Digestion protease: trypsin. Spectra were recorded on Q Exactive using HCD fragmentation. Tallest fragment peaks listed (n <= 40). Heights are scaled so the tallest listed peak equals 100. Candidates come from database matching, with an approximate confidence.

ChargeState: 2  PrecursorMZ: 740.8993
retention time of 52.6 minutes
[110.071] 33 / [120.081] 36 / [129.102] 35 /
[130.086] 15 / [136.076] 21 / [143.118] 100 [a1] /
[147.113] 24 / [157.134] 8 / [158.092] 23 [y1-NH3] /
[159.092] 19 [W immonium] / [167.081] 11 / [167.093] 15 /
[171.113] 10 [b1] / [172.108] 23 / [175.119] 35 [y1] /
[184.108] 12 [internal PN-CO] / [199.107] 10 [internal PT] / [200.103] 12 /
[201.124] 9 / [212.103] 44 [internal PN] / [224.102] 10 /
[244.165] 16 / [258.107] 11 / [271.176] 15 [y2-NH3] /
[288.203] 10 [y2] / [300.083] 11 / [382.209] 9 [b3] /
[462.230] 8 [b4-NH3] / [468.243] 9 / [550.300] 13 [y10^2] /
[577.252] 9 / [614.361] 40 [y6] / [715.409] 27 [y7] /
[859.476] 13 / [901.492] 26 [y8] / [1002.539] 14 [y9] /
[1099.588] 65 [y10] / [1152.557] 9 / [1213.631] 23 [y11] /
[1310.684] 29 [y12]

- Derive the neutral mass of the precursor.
  1479.784 Da [(m/z − 1.00728) × 2].

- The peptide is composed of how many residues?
  It has 13 residues.

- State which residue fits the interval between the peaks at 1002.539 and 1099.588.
  Delta = 97.049; match: proline (P) (residue mass 97.053).

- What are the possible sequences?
  [+57.0215]-IPNPTWTPTAGIR
Posterior probability: 90%
Next best: none close

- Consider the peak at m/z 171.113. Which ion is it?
  Assignment for m/z 171.113: b1, i.e. the first residue (I), charge 1+.

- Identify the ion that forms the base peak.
  The peak at m/z 143.118 comes from a1, that is, the first residue (I), charge 1+, minus CO.

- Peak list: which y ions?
  y1, y2, y6, y7, y8, y9, y10, y11 and y12.

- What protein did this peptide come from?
  Probable L,D-transpeptidase YnhG (ynhG, P76193), residues 142 to 154.